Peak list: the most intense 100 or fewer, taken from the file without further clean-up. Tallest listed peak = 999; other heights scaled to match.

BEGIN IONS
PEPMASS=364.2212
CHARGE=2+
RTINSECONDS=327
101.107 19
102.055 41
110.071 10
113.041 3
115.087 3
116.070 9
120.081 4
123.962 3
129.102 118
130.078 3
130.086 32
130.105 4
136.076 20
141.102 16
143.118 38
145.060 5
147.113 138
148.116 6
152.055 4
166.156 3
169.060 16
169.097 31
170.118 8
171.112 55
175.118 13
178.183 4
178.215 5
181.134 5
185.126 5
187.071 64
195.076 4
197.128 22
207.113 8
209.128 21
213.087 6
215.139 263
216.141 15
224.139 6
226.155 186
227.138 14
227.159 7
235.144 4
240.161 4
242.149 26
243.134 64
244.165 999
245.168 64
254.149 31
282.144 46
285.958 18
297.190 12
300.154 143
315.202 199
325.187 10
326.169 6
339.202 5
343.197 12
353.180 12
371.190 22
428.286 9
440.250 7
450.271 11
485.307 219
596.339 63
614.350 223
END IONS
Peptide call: IEGLAPK
Confidence in the match: 99%
Alternative assignments: none close
PTMs: none
Elemental formula: C33H58N8O10
Calculated mass: 726.4276 Da
Mass error: +0.4 ppm
Matched intensity: 92%
Cleavages seen: 6 of 6
Explained peaks: 101.11 imm K, 102.06 imm E, 129.10 y1-H2O, 130.09 y1-NH3, 130.11 y1-H2O isotope, 141.10 AP-CO internal, 143.12 GL-CO internal, 147.11 y1, 148.12 y1 isotope, 169.06 EG-H2O internal, 169.10 AP internal, 171.11 GL internal, 185.13 LA internal, 187.07 EG internal, 215.14 a2, 216.14 a2 isotope, 226.16 y2-H2O, 227.14 y2-NH3, 227.16 y2-H2O isotope, 242.15 GLA internal, 243.13 b2, 244.17 y2, 245.17 y2 isotope, 282.14 b3-H2O, 297.19 y3-H2O, 300.15 b3, 315.20 y3, 339.20 GLAP internal, 371.19 EGLA internal, 428.29 y4, 485.31 y5, 596.34 y6-H2O, 614.35 y6

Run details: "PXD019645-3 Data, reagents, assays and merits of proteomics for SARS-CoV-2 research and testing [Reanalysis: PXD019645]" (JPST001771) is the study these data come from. The sample: material: cells. The digestion used trypsin. Acquisition instrument: Orbitrap Fusion Lumos.